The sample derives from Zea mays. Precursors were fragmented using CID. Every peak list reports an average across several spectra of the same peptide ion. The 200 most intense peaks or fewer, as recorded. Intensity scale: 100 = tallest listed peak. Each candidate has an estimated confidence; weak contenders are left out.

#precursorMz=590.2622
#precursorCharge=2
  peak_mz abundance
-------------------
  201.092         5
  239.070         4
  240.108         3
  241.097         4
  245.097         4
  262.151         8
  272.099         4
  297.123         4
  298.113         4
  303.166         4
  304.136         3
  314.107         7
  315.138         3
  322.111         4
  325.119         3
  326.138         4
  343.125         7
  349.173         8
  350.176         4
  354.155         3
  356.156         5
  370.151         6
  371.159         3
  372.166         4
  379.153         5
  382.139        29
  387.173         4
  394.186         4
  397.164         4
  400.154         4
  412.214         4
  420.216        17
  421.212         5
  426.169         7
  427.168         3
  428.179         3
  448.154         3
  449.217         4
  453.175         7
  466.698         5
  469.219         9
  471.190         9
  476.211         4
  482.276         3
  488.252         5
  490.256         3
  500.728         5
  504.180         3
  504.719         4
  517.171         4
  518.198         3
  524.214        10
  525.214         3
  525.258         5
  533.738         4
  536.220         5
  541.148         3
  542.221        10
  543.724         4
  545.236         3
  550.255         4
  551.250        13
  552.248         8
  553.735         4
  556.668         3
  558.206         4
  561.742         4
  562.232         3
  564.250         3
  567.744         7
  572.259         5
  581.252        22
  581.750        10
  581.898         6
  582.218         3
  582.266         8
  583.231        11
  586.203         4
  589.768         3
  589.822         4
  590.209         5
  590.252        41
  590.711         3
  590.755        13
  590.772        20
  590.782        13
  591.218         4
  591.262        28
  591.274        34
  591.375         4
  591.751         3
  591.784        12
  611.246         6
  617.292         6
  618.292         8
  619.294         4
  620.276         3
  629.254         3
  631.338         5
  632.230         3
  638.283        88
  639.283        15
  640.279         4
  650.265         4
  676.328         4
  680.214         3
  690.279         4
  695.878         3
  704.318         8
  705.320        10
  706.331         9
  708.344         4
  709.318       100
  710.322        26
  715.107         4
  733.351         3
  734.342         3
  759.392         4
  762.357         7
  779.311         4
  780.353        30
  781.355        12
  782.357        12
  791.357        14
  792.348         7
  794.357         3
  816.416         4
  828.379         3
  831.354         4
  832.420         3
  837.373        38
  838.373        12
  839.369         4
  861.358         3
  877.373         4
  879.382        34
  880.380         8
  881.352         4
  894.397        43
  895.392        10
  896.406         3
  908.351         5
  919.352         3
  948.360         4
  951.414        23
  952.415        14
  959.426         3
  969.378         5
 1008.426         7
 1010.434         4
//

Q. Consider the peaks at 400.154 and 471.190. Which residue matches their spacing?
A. With a residue mass of 71.037, alanine (A) matches the gap of 71.036.

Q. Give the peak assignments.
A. y2+ +SR = 262.151; y3+ +S = 349.173; y4+ +A = 420.216; y5+ +M = 551.250; y6+ +S = 638.283; y7+ +A = 709.318; y8+ +A = 780.353; y9+ +G = 837.373; y10+ +G = 894.397; y11+ +G = 951.414; y11++ = 476.211; y12+ +G = 1008.426; y12++ = 504.719; y14++ +GG = 561.742; b6+ = 343.125; b7+ +G = 400.154; b8+ +A = 471.190; b9+ +A = 542.221; b10+ +S = 629.254; y6-H2O+ = 620.276; y10-NH3+ = 877.373; b6-H2O+ = 325.119; b7-H2O+ = 382.139; b8-H2O+ = 453.175; b9-H2O+ = 524.214; b10-H2O+ = 611.246; a6+ = 315.138; p-H2O++ = 581.252; p++ = 590.252; y3+ M+1 = 350.176; b9-H2O+ M+1 = 525.214; y5+ M+1 = 552.248; p-H2O++ M+1 = 581.750; p++ M+1 = 590.755; y6+ M+1 = 639.283; y6+ M+2 = 640.279; y7+ M+1 = 710.322; y8+ M+1 = 781.355; y8+ M+2 = 782.357; y9+ M+1 = 838.373; y9+ M+2 = 839.369; y10+ M+1 = 895.392; y10+ M+2 = 896.406; y11+ M+1 = 952.415

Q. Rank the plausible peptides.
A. GGGGGGGAASMASSR
Confidence: 99%

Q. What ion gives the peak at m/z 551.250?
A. Identity of m/z 551.250: y5+ - the last 5 residues (MASSR), charge 1+.

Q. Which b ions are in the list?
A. b6, b7, b8, b9 and b10.

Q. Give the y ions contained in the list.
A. y2, y3, y4, y5, y6, y7, y8, y9, y10, y11, y12 and y14.

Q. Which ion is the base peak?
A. m/z 709.318 = y7+; the last 7 residues (ASMASSR), charge 1+.